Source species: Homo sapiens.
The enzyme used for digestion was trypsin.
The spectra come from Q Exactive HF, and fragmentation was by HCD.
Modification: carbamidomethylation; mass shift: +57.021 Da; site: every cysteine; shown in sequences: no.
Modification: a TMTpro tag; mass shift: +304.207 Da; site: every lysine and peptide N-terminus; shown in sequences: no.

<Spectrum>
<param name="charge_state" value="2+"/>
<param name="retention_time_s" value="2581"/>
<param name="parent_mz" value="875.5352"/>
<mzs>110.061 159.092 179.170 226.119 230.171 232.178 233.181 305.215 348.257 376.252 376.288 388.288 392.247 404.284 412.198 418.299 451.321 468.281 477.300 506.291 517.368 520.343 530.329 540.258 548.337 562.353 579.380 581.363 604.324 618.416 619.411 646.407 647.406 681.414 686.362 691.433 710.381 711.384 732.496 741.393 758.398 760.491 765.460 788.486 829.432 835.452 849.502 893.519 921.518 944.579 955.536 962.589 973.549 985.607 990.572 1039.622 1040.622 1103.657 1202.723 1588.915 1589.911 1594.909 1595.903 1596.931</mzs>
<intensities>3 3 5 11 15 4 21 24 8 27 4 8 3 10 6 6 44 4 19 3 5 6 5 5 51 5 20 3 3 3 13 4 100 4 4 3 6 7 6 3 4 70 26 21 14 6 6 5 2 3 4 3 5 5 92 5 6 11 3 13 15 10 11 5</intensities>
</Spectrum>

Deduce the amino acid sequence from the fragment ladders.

At charge 2+, a precursor m/z of 875.5352 gives a neutral mass of 1749.056 Da.

The y-ion series, read from the C-terminus, with a start of 19.018 (water plus a proton):
y1 451.321: +432.303 = K(+304.21)
y2 579.380: +128.059 = Q
y3 765.460: +186.080 = W
y4 893.519: +128.059 = Q
y5 990.572: +97.053 = P
y6 1103.657: +113.085 = L/I
y7 1202.723: +99.066 = V
MH+ exceeds the last y ion by 547.34, corresponding to a gap (could be R + S, after taking off the terminal +304.21, in either order)

Starting from a proton (1.007), the b series reads from the N-terminus:
b1 376.252: +375.245 = A with the terminal +304.21
b2 477.300: +101.048 = T
b3 548.337: +71.037 = A
b4 647.406: +99.069 = V
b5 760.491: +113.085 = L/I
b7 985.607: +225.116 = a gap (could be P + Q, in either order)
What remains between the final b ion and the whole peptide (MH+, less water)? 746.45 = a gap, not read here

Peptide: ATAVIPQWQK | calculated mass: 1749.043 Da. Note that the steps do not separate L from I.

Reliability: 99%
Matched peaks:
451.321: y1 +K
579.380: y2 +Q
765.460: y3 +W
893.519: y4 +Q
990.572: y5 +P
1103.657: y6 +I
1202.723: y7 +V
376.252: b1 +A
477.300: b2 +T
548.337: b3 +A
647.406: b4 +V
760.491: b5 +I
985.607: b7 +PQ
562.353: y2-NH3
973.549: y5-NH3
530.329: b3-H2O
348.257: a1
520.343: a3
619.411: a4
732.496: a5
226.119: internal PQ
412.198: internal PQW
540.258: internal PQWQ
159.092: immonium W
305.215: cleaved tag